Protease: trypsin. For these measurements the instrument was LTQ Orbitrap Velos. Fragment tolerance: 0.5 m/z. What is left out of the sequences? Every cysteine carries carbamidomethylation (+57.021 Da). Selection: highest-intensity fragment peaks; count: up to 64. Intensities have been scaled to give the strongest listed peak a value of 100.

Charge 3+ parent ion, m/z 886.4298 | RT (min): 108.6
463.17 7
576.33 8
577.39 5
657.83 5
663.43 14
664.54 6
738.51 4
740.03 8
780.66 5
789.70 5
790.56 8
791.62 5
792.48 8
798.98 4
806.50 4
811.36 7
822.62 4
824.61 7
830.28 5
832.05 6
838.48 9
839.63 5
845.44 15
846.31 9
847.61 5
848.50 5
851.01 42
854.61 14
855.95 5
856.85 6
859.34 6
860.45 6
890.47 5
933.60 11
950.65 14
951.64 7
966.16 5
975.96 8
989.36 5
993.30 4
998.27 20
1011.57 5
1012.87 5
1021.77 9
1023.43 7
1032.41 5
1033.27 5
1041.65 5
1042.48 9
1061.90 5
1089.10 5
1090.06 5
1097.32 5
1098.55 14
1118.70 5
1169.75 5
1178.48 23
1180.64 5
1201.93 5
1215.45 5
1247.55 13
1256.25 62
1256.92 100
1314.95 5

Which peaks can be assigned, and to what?
y4 (463.17), y5 +L (576.33), y6 +S (663.43), y7 +E (792.48), y9 +AS (950.65), y11 +TE (1180.64), b7 (811.36), b11^2+ (657.83), b14^2+ +YTE (854.61), b16^2+ +AS (933.60), b17^2+ +E (998.27), b20^2+ +SLC (1178.48), b22^2+ +GV (1256.25), b14-H2O^2+ (845.44), b22-H2O^2+ or b22-NH3^2+ (1247.55), y6 13C (664.54), y9 13C (951.64)

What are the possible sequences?
GFQIMPHVQYIYTEASESLCGVK, 0.99